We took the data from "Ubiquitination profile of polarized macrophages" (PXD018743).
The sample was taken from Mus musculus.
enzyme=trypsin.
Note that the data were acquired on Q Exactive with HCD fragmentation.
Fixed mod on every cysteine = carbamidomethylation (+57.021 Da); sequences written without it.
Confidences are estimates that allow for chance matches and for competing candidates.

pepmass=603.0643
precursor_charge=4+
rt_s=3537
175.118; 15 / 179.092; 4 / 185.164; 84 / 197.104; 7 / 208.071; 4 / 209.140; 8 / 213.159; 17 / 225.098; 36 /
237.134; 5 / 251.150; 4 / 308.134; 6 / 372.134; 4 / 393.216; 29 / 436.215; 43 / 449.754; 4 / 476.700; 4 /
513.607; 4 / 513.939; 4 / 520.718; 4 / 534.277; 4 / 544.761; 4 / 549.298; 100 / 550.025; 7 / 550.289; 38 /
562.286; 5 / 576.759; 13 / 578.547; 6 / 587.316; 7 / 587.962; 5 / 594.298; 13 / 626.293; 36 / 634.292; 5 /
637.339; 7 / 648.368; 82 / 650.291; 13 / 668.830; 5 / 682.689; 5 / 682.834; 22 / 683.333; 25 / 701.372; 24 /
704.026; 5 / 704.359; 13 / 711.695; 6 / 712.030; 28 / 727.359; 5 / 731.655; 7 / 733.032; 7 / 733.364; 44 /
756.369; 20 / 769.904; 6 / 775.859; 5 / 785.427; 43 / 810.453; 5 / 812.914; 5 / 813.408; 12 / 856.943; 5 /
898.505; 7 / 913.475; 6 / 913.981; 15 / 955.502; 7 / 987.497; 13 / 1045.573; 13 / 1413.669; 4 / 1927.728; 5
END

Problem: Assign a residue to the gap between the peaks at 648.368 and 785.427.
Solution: Observed 137.059, residue mass 137.059, matched to histidine (H).

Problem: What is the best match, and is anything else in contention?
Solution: VISHM[+15.9949]LSSHGGEIFLHVLSSSR
Reliability: secure

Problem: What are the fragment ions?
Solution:
- y1, 175.118
- a2, 185.164
- int. SH-CO, 197.104
- int. HV-CO, 209.140
- b2, 213.159
- int. SH, 225.098
- int. HV, 237.134
- int. LH, 251.150
- int. SHM[+15.9949], 372.134
- y7^2, 393.216
- y4, 436.215
- y8^2, 449.754
- y14^3, 513.607
- y14^3 iso1, 513.939
- y5, 549.298
- y20^4, 550.025
- b16^3, 587.962
- b12^2, 626.293
- y6, 648.368
- b13^2, 682.834
- b13^2 iso1, 683.333
- y13^2, 701.372
- y19^3, 704.026
- y20^3, 733.032
- b14^2, 756.369
- y14^2, 769.904
- y7, 785.427
- b15^2, 812.914
- y16^2, 856.943
- y8, 898.505
- y17^2, 913.475
- y9, 1045.573